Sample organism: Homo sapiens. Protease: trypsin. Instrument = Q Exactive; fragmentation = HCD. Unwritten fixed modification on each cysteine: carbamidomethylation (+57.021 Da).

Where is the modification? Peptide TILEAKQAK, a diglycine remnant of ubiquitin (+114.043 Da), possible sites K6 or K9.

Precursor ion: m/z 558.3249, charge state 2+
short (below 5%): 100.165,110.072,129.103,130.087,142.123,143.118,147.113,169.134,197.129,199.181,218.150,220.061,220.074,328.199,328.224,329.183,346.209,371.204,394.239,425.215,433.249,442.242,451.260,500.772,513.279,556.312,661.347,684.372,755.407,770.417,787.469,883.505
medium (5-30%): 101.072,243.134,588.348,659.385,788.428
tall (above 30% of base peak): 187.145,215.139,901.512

The ions y1 at 147.113, y2 at 218.150 and y3 at 346.209 fit K6 and not K9. It sits on K6: TILEAK(+114.04)QAK.

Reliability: confident, 99%
Peak assignments: 101.072 imm. Q, 129.103 y1-H2O, 130.087 y1-NH3, 147.113 y1, 187.145 a2, 197.129 b2-H2O, 215.139 b2, 218.150 y2, 243.134 int(LE), 328.199 y3-H2O, 328.224 b3, 329.183 y3-NH3, 346.209 y3, 371.204 int(K(+114.04)Q), 442.242 int(AK(+114.04)Q), 451.260 y7 2+, 513.279 int(AK(+114.04)QA), 556.312 int(LEAK(+114.04)), 588.348 y4, 659.385 y5, 770.417 y6-H2O, 788.428 y6, 883.505 y7-H2O, 901.512 y7